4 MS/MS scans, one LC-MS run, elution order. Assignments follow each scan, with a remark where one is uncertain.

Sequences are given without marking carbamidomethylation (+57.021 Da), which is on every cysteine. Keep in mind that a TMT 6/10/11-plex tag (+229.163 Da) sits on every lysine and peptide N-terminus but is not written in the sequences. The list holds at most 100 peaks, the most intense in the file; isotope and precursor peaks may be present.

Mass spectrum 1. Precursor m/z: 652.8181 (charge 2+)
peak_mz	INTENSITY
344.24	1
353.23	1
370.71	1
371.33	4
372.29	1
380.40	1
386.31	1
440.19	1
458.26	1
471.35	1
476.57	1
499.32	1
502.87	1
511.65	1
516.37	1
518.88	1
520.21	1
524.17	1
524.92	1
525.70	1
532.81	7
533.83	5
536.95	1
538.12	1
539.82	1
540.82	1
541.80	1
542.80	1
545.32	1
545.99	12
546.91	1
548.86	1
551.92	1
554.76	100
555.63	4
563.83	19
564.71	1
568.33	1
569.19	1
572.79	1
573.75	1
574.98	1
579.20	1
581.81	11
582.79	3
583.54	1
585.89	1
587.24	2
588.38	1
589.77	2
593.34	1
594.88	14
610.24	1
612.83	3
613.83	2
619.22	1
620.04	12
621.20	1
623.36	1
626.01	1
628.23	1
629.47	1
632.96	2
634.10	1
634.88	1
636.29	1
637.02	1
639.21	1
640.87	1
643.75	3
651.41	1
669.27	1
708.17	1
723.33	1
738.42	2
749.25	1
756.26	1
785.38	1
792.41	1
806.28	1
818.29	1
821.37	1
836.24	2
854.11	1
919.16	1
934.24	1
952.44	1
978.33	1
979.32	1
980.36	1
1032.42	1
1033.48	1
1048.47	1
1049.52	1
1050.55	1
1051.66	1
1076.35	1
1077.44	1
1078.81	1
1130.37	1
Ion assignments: 371.33: y3; 643.75: prec-H2O 2+; 836.24: b5-H3PO4; 372.29: y3 isotope
Ranked matches:
1) RLS[Phospho]TS[Phospho]PVR (65%)
2) RLST[Phospho]S[Phospho]PVR (20%)
3) anything else (15%)
The doubt is over which residue is modified.
Protein match: Band 4.1-like protein 3 (EPB41L3, Q9Y2J2)
Protein's organism: Homo sapiens
Neutral mass: 1303.622 Da

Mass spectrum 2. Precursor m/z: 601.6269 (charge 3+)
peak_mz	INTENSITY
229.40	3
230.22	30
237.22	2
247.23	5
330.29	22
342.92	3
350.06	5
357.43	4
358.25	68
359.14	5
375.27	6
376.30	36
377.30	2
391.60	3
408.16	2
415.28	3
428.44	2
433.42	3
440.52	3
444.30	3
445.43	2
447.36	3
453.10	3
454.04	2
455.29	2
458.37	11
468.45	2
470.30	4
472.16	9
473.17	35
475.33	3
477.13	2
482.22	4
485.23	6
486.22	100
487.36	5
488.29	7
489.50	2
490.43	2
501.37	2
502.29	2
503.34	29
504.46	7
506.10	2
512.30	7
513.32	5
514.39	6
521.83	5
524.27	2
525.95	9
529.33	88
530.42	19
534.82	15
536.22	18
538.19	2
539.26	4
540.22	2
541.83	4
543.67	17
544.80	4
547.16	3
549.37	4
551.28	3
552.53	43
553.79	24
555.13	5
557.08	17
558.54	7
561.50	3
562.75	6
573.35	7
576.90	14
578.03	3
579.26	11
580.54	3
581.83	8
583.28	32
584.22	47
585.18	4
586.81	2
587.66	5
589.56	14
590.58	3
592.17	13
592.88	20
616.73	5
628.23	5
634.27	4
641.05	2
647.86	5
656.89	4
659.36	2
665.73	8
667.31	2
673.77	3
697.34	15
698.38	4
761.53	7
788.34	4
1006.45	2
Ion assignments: 529.33: b7 2+; 358.25: y1-H2O; 376.30: y1; 473.17: y2 or y7 2+; 330.29: y4 2+; 579.26: a3; 359.14: y1-H2O isotope; 659.36: y4; 377.30: y1 isotope
Ranked matches:
1) LS[Phospho]PAT[Phospho]PTSEGPK (65%)
2) LS[Phospho]PATPTS[Phospho]EGPK (20%)
3) LS[Phospho]PATPT[Phospho]SEGPK (5%)
The doubt is over which residue is modified.
Protein match: Zinc finger protein 687 (ZNF687, Q8N1G0)
Protein's organism: Homo sapiens
Neutral mass: 1801.859 Da

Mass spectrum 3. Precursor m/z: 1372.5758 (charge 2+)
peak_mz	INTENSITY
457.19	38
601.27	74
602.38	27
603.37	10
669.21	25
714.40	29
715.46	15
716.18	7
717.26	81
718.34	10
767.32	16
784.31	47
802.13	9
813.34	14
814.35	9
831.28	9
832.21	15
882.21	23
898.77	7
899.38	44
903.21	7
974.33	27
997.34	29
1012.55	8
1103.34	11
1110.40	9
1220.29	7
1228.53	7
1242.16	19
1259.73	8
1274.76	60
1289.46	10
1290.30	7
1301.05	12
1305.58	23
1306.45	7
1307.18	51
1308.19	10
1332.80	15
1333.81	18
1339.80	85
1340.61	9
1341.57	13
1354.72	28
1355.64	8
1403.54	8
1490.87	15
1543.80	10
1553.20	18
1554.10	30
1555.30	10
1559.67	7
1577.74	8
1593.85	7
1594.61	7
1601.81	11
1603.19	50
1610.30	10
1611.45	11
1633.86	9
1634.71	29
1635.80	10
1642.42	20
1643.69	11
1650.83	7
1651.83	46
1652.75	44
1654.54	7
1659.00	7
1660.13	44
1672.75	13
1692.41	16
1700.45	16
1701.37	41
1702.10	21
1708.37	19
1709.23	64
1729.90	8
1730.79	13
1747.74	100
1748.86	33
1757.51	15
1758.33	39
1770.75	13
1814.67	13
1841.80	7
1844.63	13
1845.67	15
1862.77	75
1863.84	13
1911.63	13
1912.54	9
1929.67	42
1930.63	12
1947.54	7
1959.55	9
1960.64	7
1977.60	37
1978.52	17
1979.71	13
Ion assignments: 1747.74: y16; 717.26: y6; 1862.77: y17; 784.31: b6-H3PO4; 899.38: b7-H3PO4; 1929.67: b17-H3PO4; 457.19: b3-H3PO4; 1748.86: y16 isotope; 997.34: b7; 1634.71: y15; 974.33: y9; 669.21: b5-H3PO4; 882.21: b6; 767.32: b5; 832.21: y7; 1814.67: b16-H3PO4; 1863.84: y17 isotope; 1770.75: b14; 1341.57: b11; 1672.75: b14-H3PO4; 1930.63: b17-H3PO4 isotope; 1103.34: y10; 1635.80: y15 isotope; 718.34: y6 isotope; 1289.46: y11; 1110.40: b8; 1403.54: y12; 1012.55: b8-H3PO4; 1577.74: y14; 1290.30: y11 isotope; 1559.67: y14-H2O; 1841.80: b15; 903.21: y8
Ranked matches:
1) SAS[Phospho]PDDDLGSSNWEAADLGNEER (90%)
2) S[Phospho]ASPDDDLGSSNWEAADLGNEER (10%)
The doubt is over which residue is modified.
Monoisotopic mass: 2743.1449 Da
Share of listed intensity explained: 37%
Bonds covered: 12 of 22
Protein match: Small acidic protein (SMAP, O00193)
Protein's organism: Homo sapiens
Neutral mass: 2743.137 Da
Residues the ladder does not order: S1-D5, L18-R23

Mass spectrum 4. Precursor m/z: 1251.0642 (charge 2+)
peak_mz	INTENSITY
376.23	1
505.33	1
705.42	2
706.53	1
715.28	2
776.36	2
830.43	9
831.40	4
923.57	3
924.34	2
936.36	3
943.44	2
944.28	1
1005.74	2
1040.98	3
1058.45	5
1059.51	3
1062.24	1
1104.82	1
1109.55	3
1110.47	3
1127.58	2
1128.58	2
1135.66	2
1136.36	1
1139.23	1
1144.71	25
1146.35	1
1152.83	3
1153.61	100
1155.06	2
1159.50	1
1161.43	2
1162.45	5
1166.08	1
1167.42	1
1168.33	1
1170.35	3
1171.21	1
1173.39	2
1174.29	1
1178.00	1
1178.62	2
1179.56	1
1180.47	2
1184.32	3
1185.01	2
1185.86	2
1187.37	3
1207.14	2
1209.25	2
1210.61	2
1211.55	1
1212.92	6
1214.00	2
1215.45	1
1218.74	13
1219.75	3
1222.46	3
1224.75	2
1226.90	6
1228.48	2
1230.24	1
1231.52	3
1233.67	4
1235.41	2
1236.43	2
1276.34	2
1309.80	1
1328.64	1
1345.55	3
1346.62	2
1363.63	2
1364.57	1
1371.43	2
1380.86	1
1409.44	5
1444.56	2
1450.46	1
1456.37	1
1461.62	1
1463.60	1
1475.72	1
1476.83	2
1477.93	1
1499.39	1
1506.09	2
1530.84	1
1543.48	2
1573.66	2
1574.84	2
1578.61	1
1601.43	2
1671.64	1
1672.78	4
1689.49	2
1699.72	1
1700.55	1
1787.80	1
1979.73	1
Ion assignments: 830.43: b7; 1058.45: b9; 831.40: b7 isotope; 1109.55: y8; 1059.51: b9 isotope; 923.57: y6; 1345.55: y10-H3PO4; 705.42: y4; 715.28: b6; 1127.58: b10-H3PO4; 1178.62: y9-H3PO4; 1346.62: y10-H3PO4 isotope; 1128.58: b10-H3PO4 isotope; 1179.56: y9-H3PO4 isotope; 1787.80: y14-H3PO4; 706.53: y4 isotope
Ranked matches:
1) ANSGGVDLDS[Phospho]S[Phospho]GEFASIEK (90%)
Monoisotopic mass: 2500.1177 Da
Share of listed intensity explained: 13%
Bonds covered: 6 of 18
Protein match: Ras-responsive element-binding protein 1 (RREB1, Q92766)
Protein's organism: Homo sapiens
Neutral mass: 2500.114 Da
Residues the ladder does not order: A1-V6, L8-D9, G12-E13, F14-A15, S16-K19

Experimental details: The analysed material came from Homo sapiens. The sample: strain: HEK293T; material: cells; extract: phosphopeptide enrichment (Fe-NTA); fraction: 3. The peptides come from proteins digested with trypsin. The mass spectrometer used was Orbitrap Fusion Lumos, with CID as the fragmentation method. Fragments were measured at unit resolution, so match them within 0.5 m/z.